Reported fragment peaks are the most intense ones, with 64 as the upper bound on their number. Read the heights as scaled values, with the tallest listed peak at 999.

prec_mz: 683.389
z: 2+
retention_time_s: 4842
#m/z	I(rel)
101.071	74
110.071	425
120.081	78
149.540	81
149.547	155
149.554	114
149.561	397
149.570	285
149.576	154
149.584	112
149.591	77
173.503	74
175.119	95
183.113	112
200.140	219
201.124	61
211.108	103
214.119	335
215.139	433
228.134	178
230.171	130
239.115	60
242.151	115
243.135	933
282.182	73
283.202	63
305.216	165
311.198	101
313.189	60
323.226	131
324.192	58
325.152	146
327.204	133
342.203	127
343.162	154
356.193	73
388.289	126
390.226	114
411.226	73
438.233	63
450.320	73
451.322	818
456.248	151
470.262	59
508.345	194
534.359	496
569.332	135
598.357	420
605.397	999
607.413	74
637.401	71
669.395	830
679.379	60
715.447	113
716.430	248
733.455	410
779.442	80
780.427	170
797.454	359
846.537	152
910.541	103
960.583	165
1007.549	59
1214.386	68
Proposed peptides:
1) LEVNLQAM(ox)K(tmtpro) | 99%
Elemental formula: C53[13C]7H105N13[15N]2O18S | Matched intensity: 61% | Bond coverage: 7 of 8 | From protein: Myosin-9 (Myh9, Q8VDD5) | Taxon: Mus musculus
What each peak is: {"imm Q": 101.071, "a2": 215.139, "b2": 243.135, "cleaved tag": 305.216, "internal-LQA": 313.189, "b3-H2O": 324.192, "internal-EVN-H2O": 325.152, "internal-VNL": 327.204, "b3": 342.203, "internal-EVN": 343.162, "internal-NLQ": 356.193, "b4-H2O": 438.233, "y1": 451.322, "b4": 456.248, "y2-CH4SO": 534.359, "b5": 569.332, "y2": 598.357, "y3-CH4SO": 605.397, "y3": 669.395, "b6-H2O": 679.379, "y4-CH4SO": 733.455, "y4-H2O": 779.442, "y4-NH3": 780.427, "y4": 797.454, "y5-CH4SO": 846.537, "y5": 910.541, "y6-CH4SO": 960.583, "y6-NH3": 1007.549}

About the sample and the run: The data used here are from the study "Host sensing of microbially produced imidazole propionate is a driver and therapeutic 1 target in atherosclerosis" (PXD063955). Species sampled: Mus musculus. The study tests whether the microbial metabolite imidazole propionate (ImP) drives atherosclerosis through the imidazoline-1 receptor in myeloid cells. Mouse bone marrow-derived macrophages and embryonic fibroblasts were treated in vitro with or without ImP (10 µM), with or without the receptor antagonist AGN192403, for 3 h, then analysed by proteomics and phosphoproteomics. The digestion used trypsin. Recorded with HCD fragmentation (instrument: Orbitrap Fusion).